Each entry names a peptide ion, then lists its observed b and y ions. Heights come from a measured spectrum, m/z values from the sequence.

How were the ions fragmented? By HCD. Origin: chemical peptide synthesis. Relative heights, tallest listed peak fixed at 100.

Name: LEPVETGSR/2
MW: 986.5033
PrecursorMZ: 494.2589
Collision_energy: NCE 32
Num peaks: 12
175.119 3 y1
243.134 20 b2
262.151 1 y2
319.172 4 y3
324.669 1 y6(2+)
340.187 1 b3
373.196 100 y7(2+)
420.220 17 y4
549.263 57 y5
648.331 22 y6
745.384 87 y7
874.427 2 y8

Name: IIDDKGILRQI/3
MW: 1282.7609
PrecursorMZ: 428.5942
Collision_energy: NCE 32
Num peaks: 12
132.102 7 y1
227.175 4 b2
414.277 15 y7(2+)
416.262 15 y3
471.790 17 y8(2+)
529.346 23 y4
585.846 19 y10(2+)
642.430 12 y5
699.451 100 y6
827.546 9 y7
942.573 8 y8
1057.600 6 y9

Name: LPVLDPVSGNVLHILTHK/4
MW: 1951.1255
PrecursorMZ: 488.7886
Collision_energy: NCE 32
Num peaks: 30
147.113 7 y1
211.144 5 b2
284.172 8 y2
310.213 19 b3
374.727 4 y6(2+)
385.219 9 y3
406.903 2 y11(3+)
423.297 4 b4
431.269 5 y7(2+)
472.277 2 y13(3+)
480.803 4 y8(2+)
498.303 9 y4
537.825 7 y9(2+)
538.324 66 b5
566.335 13 y10(2+)
609.851 100 y11(2+)
611.388 12 y5
635.376 29 b6
659.385 3 y12(2+)
707.912 3 y13(2+)
734.445 4 b7
748.446 21 y6
765.425 1 y14(2+)
821.967 1 y15(2+)
861.531 14 y7
871.502 1 y16(2+)
960.599 2 y8
1074.642 1 y9
1091.609 1 b11
1218.695 1 y11

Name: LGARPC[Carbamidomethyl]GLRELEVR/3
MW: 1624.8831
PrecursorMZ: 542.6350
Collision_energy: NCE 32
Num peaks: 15
171.113 11 b2
175.119 30 y1
242.150 6 b3
274.187 65 y2
398.251 5 b4
403.230 4 y3
486.285 3 y8(2+)
516.314 4 y4
555.795 7 b10(2+)
612.338 8 b11(2+)
614.827 25 y10(2+)
645.357 9 y5
655.334 3 b6
676.859 100 b12(2+)
726.393 14 b13(2+)

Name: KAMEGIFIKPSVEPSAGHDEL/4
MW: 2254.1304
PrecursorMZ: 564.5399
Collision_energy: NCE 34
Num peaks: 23
132.102 50 y1
200.139 6 b2
321.148 2 y6(2+)
331.180 6 b3
364.664 2 y7(2+)
376.171 1 y3
413.190 100 y8(2+)
460.222 7 b4
513.230 11 y4
517.244 19 b5
558.318 2 b10(2+)
570.252 16 y5
601.834 12 b11(2+)
630.328 35 b6
641.289 19 y6
651.368 8 b12(2+)
715.889 9 b13(2+)
728.321 24 y7
777.396 15 b7
825.374 34 y8
890.480 21 b8
1018.575 5 b9
1237.570 1 y12

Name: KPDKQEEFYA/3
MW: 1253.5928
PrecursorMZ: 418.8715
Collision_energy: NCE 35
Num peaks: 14
226.155 80 b2
235.142 4 b4(2+)
253.118 43 y2
299.171 21 b5(2+)
341.182 100 b3
363.693 23 b6(2+)
400.187 4 y3
428.214 96 b7(2+)
469.277 22 b4
501.748 97 b8(2+)
597.336 38 b5
726.378 44 b6
855.421 56 b7
1002.489 27 b8

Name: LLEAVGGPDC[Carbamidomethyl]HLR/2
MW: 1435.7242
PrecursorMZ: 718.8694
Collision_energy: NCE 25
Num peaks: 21
175.119 16 y1
227.175 21 b2
288.203 7 y2
356.218 16 b3
427.255 36 b4
456.211 6 y8(2+)
505.745 6 y9(2+)
526.324 16 b5
541.264 14 y10(2+)
583.345 6 b6
585.293 7 y4
605.785 32 y11(2+)
640.366 6 b7
662.327 8 y12(2+)
797.372 16 y6
854.394 27 y7
911.415 100 y8
1010.484 26 y9
1081.521 17 y10
1210.563 17 y11
1262.620 4 b12

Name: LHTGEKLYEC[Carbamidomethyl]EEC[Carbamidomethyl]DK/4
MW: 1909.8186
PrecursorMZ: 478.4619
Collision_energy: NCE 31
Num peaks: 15
147.113 39 y1
251.150 92 b2
262.140 42 y2
352.198 15 b3
390.224 4 b7(2+)
422.170 100 y3
471.756 39 b8(2+)
536.277 45 b9(2+)
538.262 19 b5
551.213 99 y4
616.292 18 b10(2+)
666.357 11 b6
680.256 39 y5
779.441 13 b7
840.286 5 y6

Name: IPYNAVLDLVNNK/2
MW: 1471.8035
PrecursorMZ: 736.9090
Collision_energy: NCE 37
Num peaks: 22
147.113 33 y1
211.144 82 b2
261.156 74 y2
374.207 16 b3
375.199 100 y3
408.235 2 y7(2+)
474.267 68 y4
488.250 23 b4
559.287 27 b5
587.351 80 y5
658.356 46 b6
680.367 10 y12(2+)
702.378 61 y6
771.440 5 b7
815.462 89 y7
886.467 56 b8
914.531 50 y8
985.568 36 y9
999.551 5 b9
1099.611 52 y10
1262.674 30 y11
1359.727 6 y12